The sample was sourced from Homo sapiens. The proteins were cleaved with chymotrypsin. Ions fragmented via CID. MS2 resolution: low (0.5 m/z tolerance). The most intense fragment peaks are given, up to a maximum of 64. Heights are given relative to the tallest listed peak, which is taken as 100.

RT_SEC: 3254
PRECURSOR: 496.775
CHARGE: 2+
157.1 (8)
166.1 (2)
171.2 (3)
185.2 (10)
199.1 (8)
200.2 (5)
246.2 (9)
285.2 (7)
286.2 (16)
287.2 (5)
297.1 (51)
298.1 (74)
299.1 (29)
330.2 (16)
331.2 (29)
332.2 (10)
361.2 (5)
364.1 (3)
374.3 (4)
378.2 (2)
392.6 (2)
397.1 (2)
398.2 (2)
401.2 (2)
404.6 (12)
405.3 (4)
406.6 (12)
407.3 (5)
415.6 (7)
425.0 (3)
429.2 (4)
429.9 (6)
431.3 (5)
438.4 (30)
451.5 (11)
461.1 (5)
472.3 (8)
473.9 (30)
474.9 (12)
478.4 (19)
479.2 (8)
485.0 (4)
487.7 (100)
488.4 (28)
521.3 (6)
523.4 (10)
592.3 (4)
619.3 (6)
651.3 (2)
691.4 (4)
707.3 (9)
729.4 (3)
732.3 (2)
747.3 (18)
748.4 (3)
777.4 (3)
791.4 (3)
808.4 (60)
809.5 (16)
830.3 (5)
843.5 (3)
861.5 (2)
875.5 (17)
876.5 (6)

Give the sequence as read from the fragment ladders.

Precursor record: m/z 496.775 | charge 2+ | neutral mass 991.535 Da.

Reading the y ions from the C-terminus, with water plus a proton (19.018) as the start:
y2 246.2: +227.2 = possibly A + R, or K/Q + V, or L/I + N
y3 374.3: +128.1 = K/Q
y4 521.3: +147.0 = F
y5 592.3: +71.0 = A
y6 707.3: +115.0 = D
y7 808.4: +101.1 = T
Gap from the last y ion to MH+: 184.1 = possibly A + L/I, or P + S

From the N-terminus, the b series, with one proton (1.007) as its origin:
b2 185.2: +184.2 = possibly A + L/I, or P + S
b3 286.2: +101.0 = T
b4 401.2: +115.0 = D
b5 472.3: +71.1 = A
b6 619.3: +147.0 = F
b7 747.3: +128.0 = K/Q
b8 875.5: +128.2 = K/Q
Taking water and the last b ion from MH+ leaves 99.0 = V

Sequence with mass gaps: [gap 184.2]TDAF(K/Q)(K/Q)V.

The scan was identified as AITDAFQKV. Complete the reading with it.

AI accounts for the 184.2 gap (calc. 184.121).
Calculated mass 991.534 Da; observed 991.535 Da.

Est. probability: 99%
Matched peaks: y(2) = 246.2, y(3) = 374.3, y(4) = 521.3, y(5) = 592.3, y(5) 2+ = 297.1, y(6) = 707.3, y(7) = 808.4, y(7) 2+ = 404.6, b(2) = 185.2, b(3) = 286.2, b(4) = 401.2, b(5) = 472.3, b(6) = 619.3, b(7) = 747.3, b(8) = 875.5, b(8) 2+ = 438.4, y(7)-NH3 = 791.4, b(7)-H2O = 729.4, a(2) = 157.1, precursor-H2O 2+ = 487.7, b(7) iso1 = 748.4, y(7) iso1 = 809.5, b(8) iso1 = 876.5